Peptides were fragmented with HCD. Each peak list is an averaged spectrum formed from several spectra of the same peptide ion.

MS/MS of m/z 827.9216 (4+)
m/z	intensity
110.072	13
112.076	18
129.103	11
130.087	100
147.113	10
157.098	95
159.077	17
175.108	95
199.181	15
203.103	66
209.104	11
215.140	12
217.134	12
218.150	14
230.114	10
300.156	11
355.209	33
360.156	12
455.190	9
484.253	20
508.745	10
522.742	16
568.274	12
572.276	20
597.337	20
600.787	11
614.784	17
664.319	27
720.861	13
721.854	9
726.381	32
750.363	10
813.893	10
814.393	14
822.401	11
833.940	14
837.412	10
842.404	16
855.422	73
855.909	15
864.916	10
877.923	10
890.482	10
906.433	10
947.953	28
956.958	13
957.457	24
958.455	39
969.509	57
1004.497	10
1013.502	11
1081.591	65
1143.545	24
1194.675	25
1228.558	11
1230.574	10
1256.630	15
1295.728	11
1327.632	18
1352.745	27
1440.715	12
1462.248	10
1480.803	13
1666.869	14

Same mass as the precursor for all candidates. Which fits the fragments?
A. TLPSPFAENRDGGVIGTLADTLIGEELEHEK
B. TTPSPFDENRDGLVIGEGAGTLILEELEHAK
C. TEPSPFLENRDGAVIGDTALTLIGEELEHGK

B (TTPSPFDENRDGLVIGEGAGTLILEELEHAK).

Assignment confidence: 99%
Annotation:
130.087  y1-NH3
175.108  a2
855.422  y7
203.103  b2
1081.591  y9
355.209  y3
726.381  y6
1352.745  y12
1194.675  y10
597.337  y5
159.077  GT internal
218.150  y2
833.940  y16++
1666.869  y16
1480.803  y14
110.072  immonium H
215.140  TL internal
360.156  PFD internal
209.104  HA internal
129.103  y1-H2O
300.156  b3
1295.728  y11
230.114  AGT internal
837.412  y7-H2O
906.433  b17-NH3++
147.113  y1
890.482  y17++